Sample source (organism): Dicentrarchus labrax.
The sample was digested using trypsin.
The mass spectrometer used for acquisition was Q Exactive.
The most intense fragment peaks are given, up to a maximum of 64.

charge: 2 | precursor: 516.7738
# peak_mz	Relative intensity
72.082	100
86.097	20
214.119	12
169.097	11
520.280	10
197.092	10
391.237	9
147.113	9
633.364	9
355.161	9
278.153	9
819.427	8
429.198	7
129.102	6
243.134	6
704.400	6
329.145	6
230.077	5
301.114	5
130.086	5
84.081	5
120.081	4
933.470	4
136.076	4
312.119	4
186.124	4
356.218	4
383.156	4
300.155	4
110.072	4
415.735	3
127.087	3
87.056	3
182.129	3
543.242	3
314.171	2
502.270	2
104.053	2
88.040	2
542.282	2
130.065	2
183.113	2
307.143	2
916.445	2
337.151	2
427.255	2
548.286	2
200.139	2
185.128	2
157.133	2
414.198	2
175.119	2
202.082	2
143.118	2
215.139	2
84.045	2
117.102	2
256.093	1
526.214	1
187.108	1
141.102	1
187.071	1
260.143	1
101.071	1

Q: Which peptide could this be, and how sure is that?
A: VNDAIELMK
ID confidence: 99%

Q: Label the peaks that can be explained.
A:
imm. V: 72.082
imm. E-H2O: 84.045
imm. K-NH3: 84.081
imm. L/I: 86.097
imm. N: 87.056
imm. D: 88.040
imm. M: 104.053
y1-H2O+: 129.102
y1-NH3+: 130.086
y1+: 147.113
int. AI-CO: 157.133
int. AI: 185.128
a2+: 186.124
int. DA: 187.071
b2-NH3+: 197.092
int. ND-CO: 202.082
b2+: 214.119
int. IE-CO: 215.139
int. ND: 230.077
int. IE: 243.134
y2-H2O+: 260.143
y2+: 278.153
int. DAI: 300.155
int. NDA: 301.114
b3-NH3+: 312.119
int. AIE: 314.171
b3+: 329.145
int. IEL: 356.218
b4-NH3+: 383.156
y3+: 391.237
int. NDAI: 414.198
int. AIEL: 427.255
int. DAIE: 429.198
y4-H2O+: 502.270
y4+: 520.280
y5+: 633.364
y6+: 704.400
y7+: 819.427
y8-NH3+: 916.445
y8+: 933.470

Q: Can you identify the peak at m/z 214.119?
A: m/z 214.119 is labelled b2+, which refers to the first 2 residues (VN), charge 1+.

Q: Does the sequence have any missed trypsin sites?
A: No.

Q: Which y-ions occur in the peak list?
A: y1, y2, y3, y4, y5, y6, y7 and y8.